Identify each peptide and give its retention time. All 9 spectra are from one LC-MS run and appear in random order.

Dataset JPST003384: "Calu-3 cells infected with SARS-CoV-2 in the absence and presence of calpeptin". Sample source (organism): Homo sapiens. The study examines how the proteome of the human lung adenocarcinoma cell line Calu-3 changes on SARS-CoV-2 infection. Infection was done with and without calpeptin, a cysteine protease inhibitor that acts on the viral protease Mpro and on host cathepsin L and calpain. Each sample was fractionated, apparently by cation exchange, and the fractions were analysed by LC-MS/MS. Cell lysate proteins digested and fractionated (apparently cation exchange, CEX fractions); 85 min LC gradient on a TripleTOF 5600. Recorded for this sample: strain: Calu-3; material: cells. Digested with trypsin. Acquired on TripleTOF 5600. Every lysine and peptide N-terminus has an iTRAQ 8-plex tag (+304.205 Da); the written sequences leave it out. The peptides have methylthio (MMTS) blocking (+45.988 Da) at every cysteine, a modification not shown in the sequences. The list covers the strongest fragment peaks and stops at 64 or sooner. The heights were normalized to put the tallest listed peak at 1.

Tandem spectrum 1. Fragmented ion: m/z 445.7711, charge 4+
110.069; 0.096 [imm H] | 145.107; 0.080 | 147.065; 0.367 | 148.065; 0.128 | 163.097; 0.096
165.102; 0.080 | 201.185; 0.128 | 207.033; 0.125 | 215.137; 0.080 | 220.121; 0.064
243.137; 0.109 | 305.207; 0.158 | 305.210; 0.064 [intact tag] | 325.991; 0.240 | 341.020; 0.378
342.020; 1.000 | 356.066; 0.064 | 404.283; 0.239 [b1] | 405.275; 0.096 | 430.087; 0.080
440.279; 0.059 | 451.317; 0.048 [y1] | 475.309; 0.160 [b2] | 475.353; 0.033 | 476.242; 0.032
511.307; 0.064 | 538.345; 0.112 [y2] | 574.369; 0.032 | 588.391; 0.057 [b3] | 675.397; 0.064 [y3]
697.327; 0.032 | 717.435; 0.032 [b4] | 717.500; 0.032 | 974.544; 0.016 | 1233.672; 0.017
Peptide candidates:
  VALEIFQHSK | confident
tR = 47.3 min

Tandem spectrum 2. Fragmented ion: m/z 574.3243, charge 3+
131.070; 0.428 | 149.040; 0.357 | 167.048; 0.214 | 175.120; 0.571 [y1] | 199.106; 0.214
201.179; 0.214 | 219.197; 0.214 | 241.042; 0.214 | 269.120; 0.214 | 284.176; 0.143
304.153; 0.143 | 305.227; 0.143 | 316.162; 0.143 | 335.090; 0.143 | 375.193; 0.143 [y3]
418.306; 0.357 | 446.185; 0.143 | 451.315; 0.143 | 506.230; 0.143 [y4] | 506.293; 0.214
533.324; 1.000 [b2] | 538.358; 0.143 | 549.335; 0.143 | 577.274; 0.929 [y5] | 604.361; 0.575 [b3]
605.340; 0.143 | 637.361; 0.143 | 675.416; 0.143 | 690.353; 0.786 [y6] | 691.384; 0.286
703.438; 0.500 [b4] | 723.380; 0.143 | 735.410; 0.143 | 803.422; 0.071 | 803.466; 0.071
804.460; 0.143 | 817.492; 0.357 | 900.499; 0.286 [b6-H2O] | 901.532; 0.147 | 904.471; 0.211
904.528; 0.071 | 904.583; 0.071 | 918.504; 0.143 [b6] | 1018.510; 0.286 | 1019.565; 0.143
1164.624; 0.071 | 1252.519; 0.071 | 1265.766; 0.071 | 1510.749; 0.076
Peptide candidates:
  LDAVNTLLAMAER | confident
tR = 66.3 min

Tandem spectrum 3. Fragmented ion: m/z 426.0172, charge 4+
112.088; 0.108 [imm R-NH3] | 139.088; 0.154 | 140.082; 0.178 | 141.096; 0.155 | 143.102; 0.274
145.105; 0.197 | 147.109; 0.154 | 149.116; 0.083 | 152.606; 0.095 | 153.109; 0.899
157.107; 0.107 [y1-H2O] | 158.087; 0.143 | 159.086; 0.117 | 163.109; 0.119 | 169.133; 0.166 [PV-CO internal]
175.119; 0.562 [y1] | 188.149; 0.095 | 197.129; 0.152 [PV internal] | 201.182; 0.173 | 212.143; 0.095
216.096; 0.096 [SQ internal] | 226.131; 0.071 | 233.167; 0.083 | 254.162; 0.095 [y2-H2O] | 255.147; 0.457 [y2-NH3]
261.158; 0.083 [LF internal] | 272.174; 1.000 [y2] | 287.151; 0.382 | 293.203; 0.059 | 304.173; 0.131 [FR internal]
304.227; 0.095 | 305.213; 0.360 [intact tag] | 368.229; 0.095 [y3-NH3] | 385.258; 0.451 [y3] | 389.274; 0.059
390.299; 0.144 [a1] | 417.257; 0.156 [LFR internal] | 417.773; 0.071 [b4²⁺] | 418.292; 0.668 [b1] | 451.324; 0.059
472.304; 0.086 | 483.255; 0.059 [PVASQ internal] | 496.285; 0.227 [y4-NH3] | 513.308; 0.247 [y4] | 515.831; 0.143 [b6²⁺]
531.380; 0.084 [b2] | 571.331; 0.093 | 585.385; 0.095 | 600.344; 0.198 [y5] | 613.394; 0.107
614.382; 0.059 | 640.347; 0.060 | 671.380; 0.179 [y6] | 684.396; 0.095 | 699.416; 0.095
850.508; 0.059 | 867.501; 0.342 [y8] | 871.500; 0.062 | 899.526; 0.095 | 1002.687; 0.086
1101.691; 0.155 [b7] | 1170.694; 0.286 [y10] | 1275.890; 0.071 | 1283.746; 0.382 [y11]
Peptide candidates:
  ILFRPVASQLPR | confident
tR = 46.2 min

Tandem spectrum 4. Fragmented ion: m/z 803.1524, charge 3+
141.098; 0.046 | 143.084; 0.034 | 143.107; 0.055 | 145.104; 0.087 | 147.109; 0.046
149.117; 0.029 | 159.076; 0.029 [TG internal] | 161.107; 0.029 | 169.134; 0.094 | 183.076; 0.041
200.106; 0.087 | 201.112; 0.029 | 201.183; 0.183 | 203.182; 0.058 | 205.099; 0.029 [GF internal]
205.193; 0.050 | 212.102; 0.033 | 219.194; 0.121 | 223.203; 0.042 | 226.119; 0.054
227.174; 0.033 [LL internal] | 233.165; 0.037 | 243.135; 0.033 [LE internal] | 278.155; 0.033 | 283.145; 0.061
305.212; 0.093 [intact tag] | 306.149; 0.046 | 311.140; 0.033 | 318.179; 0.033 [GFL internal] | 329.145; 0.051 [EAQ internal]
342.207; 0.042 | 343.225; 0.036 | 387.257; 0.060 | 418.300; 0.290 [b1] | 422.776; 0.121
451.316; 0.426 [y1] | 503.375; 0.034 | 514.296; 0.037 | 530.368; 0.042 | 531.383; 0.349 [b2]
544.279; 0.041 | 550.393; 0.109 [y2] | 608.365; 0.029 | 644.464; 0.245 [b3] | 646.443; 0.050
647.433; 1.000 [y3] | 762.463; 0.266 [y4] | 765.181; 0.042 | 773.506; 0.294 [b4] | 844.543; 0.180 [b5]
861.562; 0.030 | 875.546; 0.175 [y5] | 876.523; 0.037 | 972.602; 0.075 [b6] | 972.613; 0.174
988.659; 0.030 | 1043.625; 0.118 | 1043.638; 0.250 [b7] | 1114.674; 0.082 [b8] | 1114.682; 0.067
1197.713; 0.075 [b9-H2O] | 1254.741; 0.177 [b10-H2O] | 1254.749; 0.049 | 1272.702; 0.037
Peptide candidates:
  LLLEAQAATGFLLDPVK | confident
tR = 69.3 min

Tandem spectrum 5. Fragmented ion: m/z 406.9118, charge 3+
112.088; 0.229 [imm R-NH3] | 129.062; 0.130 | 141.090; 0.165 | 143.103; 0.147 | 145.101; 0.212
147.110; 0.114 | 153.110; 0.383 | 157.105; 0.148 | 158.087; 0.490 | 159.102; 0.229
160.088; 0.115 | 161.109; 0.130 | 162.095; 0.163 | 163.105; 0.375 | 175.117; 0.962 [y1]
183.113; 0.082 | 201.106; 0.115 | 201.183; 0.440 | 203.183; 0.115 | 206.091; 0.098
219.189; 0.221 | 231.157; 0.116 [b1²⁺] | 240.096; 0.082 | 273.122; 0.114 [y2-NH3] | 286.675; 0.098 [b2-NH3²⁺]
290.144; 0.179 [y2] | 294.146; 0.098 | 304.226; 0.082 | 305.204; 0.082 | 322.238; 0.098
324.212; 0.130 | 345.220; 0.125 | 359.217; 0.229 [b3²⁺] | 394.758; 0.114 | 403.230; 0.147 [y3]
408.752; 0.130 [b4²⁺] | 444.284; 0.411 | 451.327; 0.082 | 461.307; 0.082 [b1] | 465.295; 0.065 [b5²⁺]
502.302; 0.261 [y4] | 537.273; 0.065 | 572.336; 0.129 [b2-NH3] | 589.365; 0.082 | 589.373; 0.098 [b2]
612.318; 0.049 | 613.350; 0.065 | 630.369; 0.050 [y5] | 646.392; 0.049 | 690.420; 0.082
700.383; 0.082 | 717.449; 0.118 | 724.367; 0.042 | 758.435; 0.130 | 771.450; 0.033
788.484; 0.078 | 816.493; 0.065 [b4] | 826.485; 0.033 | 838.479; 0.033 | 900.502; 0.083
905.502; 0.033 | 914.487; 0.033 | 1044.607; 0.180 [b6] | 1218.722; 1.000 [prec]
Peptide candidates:
  RQQVLDR | confident
tR = 22.1 min

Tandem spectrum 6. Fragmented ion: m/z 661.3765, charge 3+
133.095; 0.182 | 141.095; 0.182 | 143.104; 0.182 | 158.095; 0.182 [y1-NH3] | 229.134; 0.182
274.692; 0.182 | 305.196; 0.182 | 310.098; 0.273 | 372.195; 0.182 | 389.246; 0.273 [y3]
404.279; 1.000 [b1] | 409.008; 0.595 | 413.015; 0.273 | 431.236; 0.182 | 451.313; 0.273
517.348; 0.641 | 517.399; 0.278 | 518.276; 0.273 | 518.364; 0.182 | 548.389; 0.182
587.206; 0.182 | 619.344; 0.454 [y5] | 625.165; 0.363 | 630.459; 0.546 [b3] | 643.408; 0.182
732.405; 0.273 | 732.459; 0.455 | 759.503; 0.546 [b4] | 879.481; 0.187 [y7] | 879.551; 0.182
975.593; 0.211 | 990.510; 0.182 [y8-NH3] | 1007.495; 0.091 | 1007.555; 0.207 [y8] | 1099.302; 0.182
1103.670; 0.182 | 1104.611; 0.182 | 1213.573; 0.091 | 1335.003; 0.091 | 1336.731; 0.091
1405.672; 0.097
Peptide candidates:
  VLLESEQFLTELTR | confident
tR = 70.4 min

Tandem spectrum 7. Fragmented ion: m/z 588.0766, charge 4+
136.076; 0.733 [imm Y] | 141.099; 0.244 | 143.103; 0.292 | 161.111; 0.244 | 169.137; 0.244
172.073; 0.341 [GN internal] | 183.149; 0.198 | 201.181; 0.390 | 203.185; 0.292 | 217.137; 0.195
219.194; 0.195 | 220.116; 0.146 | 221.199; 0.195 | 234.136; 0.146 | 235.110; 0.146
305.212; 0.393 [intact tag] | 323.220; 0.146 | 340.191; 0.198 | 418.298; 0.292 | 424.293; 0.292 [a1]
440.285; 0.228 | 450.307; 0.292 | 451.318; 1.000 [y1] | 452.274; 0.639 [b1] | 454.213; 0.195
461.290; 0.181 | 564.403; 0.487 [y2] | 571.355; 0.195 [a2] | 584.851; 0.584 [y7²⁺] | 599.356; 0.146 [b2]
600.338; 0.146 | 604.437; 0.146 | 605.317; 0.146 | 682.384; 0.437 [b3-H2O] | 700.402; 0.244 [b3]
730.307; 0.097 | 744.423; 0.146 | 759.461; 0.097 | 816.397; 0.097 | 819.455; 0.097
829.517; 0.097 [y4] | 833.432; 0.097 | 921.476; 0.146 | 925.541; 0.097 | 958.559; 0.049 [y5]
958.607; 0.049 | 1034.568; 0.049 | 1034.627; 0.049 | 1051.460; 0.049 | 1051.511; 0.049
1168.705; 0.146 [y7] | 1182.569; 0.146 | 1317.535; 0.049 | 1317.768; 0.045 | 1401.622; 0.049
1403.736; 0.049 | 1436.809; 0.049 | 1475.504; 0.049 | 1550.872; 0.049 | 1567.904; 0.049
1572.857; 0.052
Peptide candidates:
  FFTYGNFPLEQHLK | confident
tR = 53.9 min

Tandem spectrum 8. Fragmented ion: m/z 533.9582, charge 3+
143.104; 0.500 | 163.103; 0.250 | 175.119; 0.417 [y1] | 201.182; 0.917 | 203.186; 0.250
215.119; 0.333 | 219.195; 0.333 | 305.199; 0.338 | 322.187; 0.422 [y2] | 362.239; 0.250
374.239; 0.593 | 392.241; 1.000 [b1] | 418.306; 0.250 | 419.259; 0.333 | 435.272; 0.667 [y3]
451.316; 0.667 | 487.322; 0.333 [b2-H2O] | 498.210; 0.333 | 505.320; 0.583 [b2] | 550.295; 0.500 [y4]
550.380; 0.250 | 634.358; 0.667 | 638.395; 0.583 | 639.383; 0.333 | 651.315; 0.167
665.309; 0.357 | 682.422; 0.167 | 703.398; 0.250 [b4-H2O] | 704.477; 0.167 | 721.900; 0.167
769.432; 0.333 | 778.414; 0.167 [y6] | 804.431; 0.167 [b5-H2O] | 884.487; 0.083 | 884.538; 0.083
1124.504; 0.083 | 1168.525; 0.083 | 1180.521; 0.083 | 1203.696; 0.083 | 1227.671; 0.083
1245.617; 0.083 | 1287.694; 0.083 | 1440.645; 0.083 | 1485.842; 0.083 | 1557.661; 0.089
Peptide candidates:
  SIESTLDDLFR | confident
tR = 60.4 min

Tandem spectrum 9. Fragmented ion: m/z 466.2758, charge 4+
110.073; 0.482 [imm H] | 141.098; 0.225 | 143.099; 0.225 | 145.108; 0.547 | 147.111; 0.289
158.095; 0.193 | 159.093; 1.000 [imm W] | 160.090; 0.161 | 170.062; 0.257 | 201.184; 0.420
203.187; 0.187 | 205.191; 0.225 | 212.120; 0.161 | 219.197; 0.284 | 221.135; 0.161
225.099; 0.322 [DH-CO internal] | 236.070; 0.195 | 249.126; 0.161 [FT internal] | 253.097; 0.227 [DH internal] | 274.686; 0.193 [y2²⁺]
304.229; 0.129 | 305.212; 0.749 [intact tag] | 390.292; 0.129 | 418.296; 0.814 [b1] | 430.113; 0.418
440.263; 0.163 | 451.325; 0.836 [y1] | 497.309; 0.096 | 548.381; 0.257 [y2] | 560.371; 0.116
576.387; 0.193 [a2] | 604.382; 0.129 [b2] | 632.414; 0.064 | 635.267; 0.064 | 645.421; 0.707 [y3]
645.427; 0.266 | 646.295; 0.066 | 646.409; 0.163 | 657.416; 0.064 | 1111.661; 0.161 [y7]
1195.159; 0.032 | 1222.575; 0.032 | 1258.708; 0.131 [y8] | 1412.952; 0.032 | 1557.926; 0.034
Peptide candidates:
  LWFTLDHPPK | confident
tR = 49.8 min